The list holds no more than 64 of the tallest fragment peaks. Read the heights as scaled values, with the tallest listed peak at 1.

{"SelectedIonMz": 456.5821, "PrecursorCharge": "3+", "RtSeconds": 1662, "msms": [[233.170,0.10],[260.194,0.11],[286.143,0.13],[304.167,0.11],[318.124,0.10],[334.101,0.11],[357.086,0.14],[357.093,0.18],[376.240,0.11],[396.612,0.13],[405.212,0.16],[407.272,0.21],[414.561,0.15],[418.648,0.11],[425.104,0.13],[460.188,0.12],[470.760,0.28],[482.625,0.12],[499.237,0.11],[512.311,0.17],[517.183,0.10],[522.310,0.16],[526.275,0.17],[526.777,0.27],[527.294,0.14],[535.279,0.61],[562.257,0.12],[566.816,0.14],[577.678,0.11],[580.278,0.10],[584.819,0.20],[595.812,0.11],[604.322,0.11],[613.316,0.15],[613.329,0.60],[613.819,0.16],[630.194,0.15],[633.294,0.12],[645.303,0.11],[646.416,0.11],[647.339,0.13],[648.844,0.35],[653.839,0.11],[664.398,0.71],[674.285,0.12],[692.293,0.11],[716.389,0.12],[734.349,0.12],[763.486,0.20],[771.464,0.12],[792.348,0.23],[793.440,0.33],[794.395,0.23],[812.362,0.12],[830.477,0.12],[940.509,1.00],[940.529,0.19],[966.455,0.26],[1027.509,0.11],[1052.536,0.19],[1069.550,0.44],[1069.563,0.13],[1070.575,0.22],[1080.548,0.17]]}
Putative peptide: AAGVEFEEKFLK
How sure: 99%
Mods: none; Mass error: +8.2 ppm; Explained intensity: 44%; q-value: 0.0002
Assigned peaks: 260.194 is y2, 407.272 is y3, 664.398 is y5, 793.440 is y6, 940.509 is y7, 470.760 is y7++, 1069.550 is y8, 535.279 is y8++, 584.819 is y9++, 613.329 is y10++, 648.844 is y11++, 1052.536 is y8-NH3, 526.275 is y8-H2O++, 604.322 is y10-H2O++, 405.212 is internal EKF

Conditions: The sample was taken from Mus musculus. Proteolytic digestion was not part of the sample preparation. Instrument used: timsTOF HT.